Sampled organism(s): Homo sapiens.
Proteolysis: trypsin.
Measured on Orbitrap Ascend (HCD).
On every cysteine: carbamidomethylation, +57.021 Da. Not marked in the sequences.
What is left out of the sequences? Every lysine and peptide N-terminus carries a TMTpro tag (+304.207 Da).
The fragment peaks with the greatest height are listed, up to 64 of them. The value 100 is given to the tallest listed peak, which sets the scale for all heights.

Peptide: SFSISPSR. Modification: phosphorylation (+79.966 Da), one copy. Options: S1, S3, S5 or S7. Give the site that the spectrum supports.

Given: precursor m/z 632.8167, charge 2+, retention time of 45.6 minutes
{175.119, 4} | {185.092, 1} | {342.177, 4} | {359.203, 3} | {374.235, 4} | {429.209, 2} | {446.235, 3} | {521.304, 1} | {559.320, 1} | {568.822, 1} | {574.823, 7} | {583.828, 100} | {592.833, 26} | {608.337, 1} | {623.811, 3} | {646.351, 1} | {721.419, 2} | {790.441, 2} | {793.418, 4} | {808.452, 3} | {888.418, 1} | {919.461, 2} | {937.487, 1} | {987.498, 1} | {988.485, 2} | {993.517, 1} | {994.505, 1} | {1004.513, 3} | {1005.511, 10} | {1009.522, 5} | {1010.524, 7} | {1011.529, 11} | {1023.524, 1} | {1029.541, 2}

S(ph)FSISPSR, with S1 as the site. Compatible with y6 at 646.351 and y7 at 793.418: S1. Not compatible: S3. On the basis of y4 at 446.235, y6 at 646.351 and y7 at 793.418, the site that fits is S1, not S5. The signal assigned to y3 at 359.203, y4 at 446.235 and y7 at 793.418 is compatible with S1 and not with S7.

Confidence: near certain, 99%
Matched peaks: 175.119: y1; 185.092: int(SP); 342.177: y3-NH3; 359.203: y3; 429.209: y4-NH3; 446.235: y4; 521.304: b2-H3PO4; 559.320: y5; 583.828: precursor-H3PO4(2+); 608.337: b3-H3PO4; 623.811: precursor-H2O(2+); 646.351: y6; 721.419: b4-H3PO4; 793.418: y7; 808.452: b5-H3PO4; 888.418: b5-H2O